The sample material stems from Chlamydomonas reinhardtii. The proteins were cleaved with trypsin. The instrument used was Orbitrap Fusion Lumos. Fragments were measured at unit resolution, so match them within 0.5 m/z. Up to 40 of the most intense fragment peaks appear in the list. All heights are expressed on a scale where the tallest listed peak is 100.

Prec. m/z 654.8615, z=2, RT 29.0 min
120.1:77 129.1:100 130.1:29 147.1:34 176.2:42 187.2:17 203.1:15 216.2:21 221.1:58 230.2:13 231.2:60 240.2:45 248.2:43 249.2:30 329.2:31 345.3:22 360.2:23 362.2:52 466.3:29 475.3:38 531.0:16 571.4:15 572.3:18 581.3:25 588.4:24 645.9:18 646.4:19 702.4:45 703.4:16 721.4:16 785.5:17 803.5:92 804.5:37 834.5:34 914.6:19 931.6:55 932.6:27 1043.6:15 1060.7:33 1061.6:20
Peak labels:
147.1 → y1+ +K
248.2 → y2+ +T
362.2 → y3+ +N
475.3 → y4+ +L
588.4 → y5+ +L
702.4 → y6+ +N
803.5 → y7+ +T
931.6 → y8+ +K
466.3 → y8++
1060.7 → y9+ +E
531.0 → y9++
581.3 → y10++ +T
249.2 → b2+ +FT
721.4 → b6+
834.5 → b7+ +L
129.1 → y1-H2O+
230.2 → y2-H2O+
345.3 → y3-NH3+
571.4 → y5-NH3+
785.5 → y7-H2O+
914.6 → y8-NH3+
572.3 → y10-H2O++
231.2 → b2-H2O+
360.2 → b3-H2O+
221.1 → a2+
1043.6 → b9-H2O+ or y9-NH3+
645.9 → parent-H2O++
804.5 → y7+ isotope
932.6 → y8+ isotope
Candidates, best first:
1) FTEKTNLLNTK (99%)
Formula: C58H97N15O19
Share of listed intensity explained: 75%
Cleavages seen: 10 of 10
Measured neutral mass: 1307.708 Da
Residues the ladder does not order: none